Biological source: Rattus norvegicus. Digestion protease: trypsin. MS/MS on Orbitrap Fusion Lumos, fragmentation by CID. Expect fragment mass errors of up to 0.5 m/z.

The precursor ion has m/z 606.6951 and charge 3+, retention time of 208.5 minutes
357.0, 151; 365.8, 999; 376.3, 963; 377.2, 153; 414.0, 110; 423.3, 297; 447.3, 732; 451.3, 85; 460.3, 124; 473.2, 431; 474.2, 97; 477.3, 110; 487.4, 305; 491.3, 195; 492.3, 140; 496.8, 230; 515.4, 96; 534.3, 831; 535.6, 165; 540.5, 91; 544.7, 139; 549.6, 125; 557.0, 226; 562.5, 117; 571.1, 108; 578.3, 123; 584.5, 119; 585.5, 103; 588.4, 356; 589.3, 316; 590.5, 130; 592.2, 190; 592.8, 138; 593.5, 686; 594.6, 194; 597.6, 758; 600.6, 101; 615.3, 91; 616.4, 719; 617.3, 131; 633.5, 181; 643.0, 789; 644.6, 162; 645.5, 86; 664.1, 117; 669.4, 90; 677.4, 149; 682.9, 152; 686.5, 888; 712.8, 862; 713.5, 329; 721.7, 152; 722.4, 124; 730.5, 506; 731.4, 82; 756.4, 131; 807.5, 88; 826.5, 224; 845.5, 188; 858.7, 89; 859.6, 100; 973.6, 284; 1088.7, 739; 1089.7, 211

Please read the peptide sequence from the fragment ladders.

The precursor m/z of 606.6951 at charge 3+ translates to a neutral mass of 1817.063 Da.

y series | from C-terminus | start H2O + H+ (19.018):
y1 376.3: +357.3 = K(+229.16)
y2 447.3: +71.0 = A
y3 534.3: +87.0 = S
y4 633.5: +99.2 = V
y5 730.5: +97.0 = P
y6 845.5: +115.0 = D
Final y -> MH+: 972.6 = residues left unassigned

b ions, from the N-terminus, starting at a proton (1.007):
b? 616.4: +615.4 = residues left unassigned
b? 713.5: +97.1 = P
b? 826.5: +113.0 = L/I
b? 973.6: +147.1 = F
b? 1088.7: +115.1 = D

Putting the steps together: [615.4 Da]PLFDPVSAK[TMT6plex]. This is not a full sequence. L is written for L/I.

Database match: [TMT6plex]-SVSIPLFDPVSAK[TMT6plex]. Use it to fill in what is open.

615.4: [TMT6plex]-SVSI, 615.379 by calculation
The peptide's calculated mass is 1817.070 Da.

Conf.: 0.99
Fragment ions:
y5++ 365.8
y1+ 376.3
y1+ 13C 377.2
b6++ 414.0
y6++ 423.3
y2+ 447.3
b7++ 487.4
y7++ 496.8
y3+ 534.3
b9-H2O++ 584.5
b9++ 593.5
b4+ 616.4
b4+ 13C 617.3
y4+ 633.5
b10++ 643.0
b11++ 686.5
b5+ 713.5
b12++ 722.4
y5+ 730.5
y5+ 13C 731.4
b6+ 826.5
y6+ 845.5
b7+ 973.6
b8+ 1088.7
b8+ 13C 1089.7